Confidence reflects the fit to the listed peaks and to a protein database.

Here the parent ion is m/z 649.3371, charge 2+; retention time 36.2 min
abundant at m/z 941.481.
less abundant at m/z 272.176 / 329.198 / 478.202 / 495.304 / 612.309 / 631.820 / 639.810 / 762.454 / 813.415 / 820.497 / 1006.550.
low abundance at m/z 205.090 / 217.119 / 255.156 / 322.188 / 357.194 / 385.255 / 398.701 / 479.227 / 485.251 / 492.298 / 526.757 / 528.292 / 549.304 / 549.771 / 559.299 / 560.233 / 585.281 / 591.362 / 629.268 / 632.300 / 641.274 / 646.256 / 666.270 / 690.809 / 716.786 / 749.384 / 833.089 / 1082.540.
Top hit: [Carbamidomethyl]-WLQGNQELPR
Conf.: tentative
Peak annotations: {"y2": 272.176, "a2": 329.198, "b2": 357.194, "y3": 385.255, "y7-NH3++": 398.701, "b3": 485.251, "y7": 813.415, "y8": 941.481}

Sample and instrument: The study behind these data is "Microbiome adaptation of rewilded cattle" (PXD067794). Sample from Bos taurus. The peptides result from digestion with trypsin. The measurements were made on timsTOF Pro.